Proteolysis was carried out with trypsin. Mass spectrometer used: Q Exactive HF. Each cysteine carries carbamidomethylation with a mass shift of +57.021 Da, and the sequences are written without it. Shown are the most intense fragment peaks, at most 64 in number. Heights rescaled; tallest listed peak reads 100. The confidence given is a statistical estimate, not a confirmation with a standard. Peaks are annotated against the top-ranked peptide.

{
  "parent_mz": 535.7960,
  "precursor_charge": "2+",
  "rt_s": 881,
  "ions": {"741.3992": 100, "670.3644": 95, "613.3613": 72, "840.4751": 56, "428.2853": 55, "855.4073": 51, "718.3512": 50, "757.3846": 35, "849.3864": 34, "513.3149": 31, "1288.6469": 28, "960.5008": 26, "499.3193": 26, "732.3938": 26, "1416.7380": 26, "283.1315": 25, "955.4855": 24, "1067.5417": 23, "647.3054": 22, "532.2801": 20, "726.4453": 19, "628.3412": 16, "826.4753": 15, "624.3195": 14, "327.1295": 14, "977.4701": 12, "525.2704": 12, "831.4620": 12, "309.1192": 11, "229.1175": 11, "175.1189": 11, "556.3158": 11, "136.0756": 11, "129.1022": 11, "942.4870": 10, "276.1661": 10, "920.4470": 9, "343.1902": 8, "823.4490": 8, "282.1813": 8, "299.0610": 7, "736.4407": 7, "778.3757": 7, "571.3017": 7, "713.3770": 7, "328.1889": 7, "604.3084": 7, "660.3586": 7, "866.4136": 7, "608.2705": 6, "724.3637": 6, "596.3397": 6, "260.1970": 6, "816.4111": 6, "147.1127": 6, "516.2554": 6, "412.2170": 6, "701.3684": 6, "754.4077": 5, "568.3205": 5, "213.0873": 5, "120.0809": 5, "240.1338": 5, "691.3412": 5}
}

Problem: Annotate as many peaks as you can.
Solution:
ion	m/z
y1	147.1127
y2	260.1970
y4	428.2853
y5	499.3193
y6	613.3613
y7	726.4453
y8	840.4751
y1-H2O	129.1022
y6-NH3	596.3397
y8-NH3	823.4490
b2-H2O	213.0873
b3-H2O	327.1295

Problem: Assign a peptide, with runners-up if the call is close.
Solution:
#1 ETNLNAPAIK	99%